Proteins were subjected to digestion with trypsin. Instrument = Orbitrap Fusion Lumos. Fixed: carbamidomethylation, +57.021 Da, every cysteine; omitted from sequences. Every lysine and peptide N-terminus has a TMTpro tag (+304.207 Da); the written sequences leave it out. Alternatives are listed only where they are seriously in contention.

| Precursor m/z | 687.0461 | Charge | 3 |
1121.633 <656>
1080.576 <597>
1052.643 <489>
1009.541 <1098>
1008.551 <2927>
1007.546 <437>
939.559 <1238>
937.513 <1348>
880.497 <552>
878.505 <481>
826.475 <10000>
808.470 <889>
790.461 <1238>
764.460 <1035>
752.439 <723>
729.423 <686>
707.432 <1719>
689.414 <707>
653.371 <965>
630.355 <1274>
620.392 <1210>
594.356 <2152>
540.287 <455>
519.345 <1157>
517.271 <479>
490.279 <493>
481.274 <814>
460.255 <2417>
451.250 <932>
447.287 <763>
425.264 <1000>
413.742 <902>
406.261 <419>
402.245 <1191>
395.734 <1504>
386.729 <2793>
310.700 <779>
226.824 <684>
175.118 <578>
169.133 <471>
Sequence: AAFLGNTAEQVIDHLR
P(correct): 0.99
Modified residues: only the fixed ones; Elemental formula: C85[13C]7H148N24[15N]2O27; Calculated mass: 2058.1183 Da; Mass error: -0.9 ppm; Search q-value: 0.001; Precursor neutral mass: 2058.116 Da; Cleavage: one end was not made by the enzyme
What each peak is: 175.118 y1; 425.264 y3; 540.287 y4; 653.371 y5; 752.439 y6; 880.497 y7; 1009.541 y8; 1080.576 y9; 447.287 b2; 594.356 b3; 707.432 b4; 764.460 b5; 878.505 b6